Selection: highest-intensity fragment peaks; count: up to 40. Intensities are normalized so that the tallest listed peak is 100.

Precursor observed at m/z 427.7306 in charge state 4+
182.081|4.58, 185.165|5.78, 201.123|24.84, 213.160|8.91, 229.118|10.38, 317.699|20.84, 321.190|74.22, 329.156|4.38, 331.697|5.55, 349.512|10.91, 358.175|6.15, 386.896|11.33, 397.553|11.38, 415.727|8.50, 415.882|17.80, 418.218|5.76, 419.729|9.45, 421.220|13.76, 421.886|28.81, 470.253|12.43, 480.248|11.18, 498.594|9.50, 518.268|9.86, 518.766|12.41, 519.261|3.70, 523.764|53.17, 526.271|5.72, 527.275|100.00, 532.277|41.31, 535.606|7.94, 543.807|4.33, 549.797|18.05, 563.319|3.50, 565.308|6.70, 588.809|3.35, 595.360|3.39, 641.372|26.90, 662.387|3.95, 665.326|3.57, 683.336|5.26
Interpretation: ITKGYVSEEEAGRRL
Confidence: 99%
Modifications: none | Precursor mass error: -1.1 ppm | Matched intensity: 25% | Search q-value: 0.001 | Protein match: Protochlorophyllide reductase, chloroplastic (PORA, Q39617) | Order not fixed by the main ion series: G4-Y5, E9-R14
Peak annotations:
mz,ion
415.73,y7^2
480.25,y8^2
523.76,y9^2
349.51,y9^3
683.34,y12^2
498.59,y13^3
532.28,y14^3
563.32,b5
662.39,b6
331.70,b6^2
526.27,b14^3

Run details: Taxon: Chlamydomonas reinhardtii. The sample: run type: fraction series; strain: UTEX 90; material: whole-cell native extract; treatment: DSSO crosslinking (0.5 mM, 1 hour); extract: size exclusion chromatography fraction of native extract; fraction: SEC fraction 6. Peptides were produced with chymotrypsin as the protease. These are CID spectra acquired on Orbitrap Fusion Lumos.